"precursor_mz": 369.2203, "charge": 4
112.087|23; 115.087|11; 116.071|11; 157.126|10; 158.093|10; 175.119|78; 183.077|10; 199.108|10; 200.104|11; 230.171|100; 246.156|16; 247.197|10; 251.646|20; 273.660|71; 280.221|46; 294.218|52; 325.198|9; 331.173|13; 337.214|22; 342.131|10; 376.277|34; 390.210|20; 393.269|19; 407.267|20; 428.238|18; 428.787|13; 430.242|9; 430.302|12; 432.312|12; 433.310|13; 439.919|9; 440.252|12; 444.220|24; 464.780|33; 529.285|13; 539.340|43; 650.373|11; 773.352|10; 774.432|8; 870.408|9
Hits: {"(+229.16)-K(+229.16)PEDTNRR": "firm"}
Mods: a TMT 6/10/11-plex tag on the N-terminus and a TMT 6/10/11-plex tag on K1
Elemental formula: C56[13C]8H110N18[15N]2O19
Backbone bonds with an ion: 4 of 7
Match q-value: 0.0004
Protein match: Scaffold protein ILK (Ilk, O55222)
Protein's organism: Mus musculus
Precursor neutral mass: 1472.852 Da
Marked peaks:
y1+	175.119
y4++	273.660
y5++	331.173
y7++	444.220
b1++	294.218
b3++	407.267
b4++	464.780
b7++	650.373
y1-NH3+	158.093
y3-NH3+	428.238
y4-NH3+	529.285
y6-NH3+	773.352
y7-NH3+	870.408
int. PED	342.131
immonium R-NH3	112.087
tag ion	230.171

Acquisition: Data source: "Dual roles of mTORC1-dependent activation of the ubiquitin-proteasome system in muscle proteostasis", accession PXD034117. The sample originates from Mus musculus. The proteins had been digested by trypsin. Instrument | Q Exactive HF.